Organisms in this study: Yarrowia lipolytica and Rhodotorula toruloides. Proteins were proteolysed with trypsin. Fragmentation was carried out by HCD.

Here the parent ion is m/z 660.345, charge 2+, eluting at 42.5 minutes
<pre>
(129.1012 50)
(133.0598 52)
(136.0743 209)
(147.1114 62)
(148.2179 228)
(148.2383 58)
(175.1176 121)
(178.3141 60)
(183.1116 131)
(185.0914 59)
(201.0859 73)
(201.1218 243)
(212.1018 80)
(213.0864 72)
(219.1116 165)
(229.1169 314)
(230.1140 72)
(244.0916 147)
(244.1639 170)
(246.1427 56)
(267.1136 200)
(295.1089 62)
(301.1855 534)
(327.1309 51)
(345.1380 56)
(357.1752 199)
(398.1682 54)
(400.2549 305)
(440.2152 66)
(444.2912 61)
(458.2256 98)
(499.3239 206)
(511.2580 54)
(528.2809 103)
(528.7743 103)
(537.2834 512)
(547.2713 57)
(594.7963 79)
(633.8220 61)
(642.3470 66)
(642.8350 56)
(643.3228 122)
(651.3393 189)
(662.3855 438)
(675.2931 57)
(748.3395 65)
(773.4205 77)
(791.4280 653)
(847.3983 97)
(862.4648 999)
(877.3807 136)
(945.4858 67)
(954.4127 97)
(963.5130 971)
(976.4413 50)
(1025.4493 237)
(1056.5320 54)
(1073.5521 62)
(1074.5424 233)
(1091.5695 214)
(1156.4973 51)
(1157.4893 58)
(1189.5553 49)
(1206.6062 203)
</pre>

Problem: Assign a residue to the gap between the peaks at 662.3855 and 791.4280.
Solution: With a residue mass of 129.0426, glutamate (E) matches the gap of 129.0425.

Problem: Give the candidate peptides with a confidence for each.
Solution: LDQTAEYVVGPK
Confidence: 99%

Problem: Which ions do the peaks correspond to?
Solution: y1-H2O (129.1012), Imm-Y (136.0743), y1 (147.1114), internal AE (201.0859), a2 (201.1218), internal QT-H2O (212.1018), b2 (229.1169), internal QT (230.1140), internal DQ (244.0916), y2 (244.1639), y3 (301.1855), internal DQT-H2O (327.1309), internal DQT (345.1380), b3 (357.1752), y4 (400.2549), b4-H2O (440.2152), b4 (458.2256), y5 (499.3239), b5-H2O (511.2580), y10-H2O^2 (537.2834), y11-H2O^2 (594.7963), p-H2O^2 (651.3393), y6 (662.3855), y7-H2O (773.4205), y7 (791.4280), y8 (862.4648), y9 (963.5130), y10-H2O (1073.5521), y10-NH3 (1074.5424), y10 (1091.5695), y11-NH3 (1189.5553), y11 (1206.6062)

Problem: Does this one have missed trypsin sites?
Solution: None.

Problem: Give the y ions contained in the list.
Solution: y1, y2, y3, y4, y5, y6, y7, y8, y9, y10 and y11.

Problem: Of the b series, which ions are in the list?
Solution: b2, b3 and b4.